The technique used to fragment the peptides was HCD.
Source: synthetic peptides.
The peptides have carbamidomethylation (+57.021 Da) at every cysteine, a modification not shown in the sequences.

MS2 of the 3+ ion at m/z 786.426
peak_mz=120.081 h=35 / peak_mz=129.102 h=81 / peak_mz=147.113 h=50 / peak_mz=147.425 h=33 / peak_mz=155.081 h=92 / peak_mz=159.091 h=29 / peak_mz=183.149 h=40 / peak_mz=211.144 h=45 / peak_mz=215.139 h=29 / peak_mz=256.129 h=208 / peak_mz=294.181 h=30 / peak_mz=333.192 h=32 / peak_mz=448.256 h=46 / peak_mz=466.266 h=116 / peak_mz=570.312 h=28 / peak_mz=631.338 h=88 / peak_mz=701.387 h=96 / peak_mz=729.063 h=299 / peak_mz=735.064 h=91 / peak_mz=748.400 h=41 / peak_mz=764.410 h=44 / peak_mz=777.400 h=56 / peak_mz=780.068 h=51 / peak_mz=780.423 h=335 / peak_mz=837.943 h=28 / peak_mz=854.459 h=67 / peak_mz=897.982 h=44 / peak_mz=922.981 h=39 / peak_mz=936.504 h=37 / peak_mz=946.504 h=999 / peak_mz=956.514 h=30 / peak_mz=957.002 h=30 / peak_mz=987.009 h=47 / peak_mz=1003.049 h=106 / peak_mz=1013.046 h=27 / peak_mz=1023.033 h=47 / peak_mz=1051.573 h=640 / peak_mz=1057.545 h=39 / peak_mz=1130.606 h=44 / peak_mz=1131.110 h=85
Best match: PGTPLPSPQAPRVDLQGAELWK
Estimated probability: 99%
PTMs: none | Molecular formula: C107H169N29O31 | Theoretical neutral mass: 2356.2539 Da | Intensity explained: 76% | Bond coverage: 10 of 21 | Neutral mass: 2356.256 Da | Order not fixed by the main ion series: P8-A10, P11-L20
Ion assignments: 147.113: y1; 333.192: y2; 854.459: y15(2+); 897.982: y16(2+); 1003.049: y18(2+); 1051.573: y19(2+); 701.387: y19(3+); 735.064: y20(3+); 1130.606: y21(2+); 155.081: b2; 256.129: b3; 466.266: b5; 946.504: b10; 1013.046: b20(2+); 129.102: y1-18; 448.256: b5-18; 780.423: p-18(3+); 183.149: int. PL-28; 211.144: int. PL; 159.091: imm(W); 1131.110: y21(2+) 13C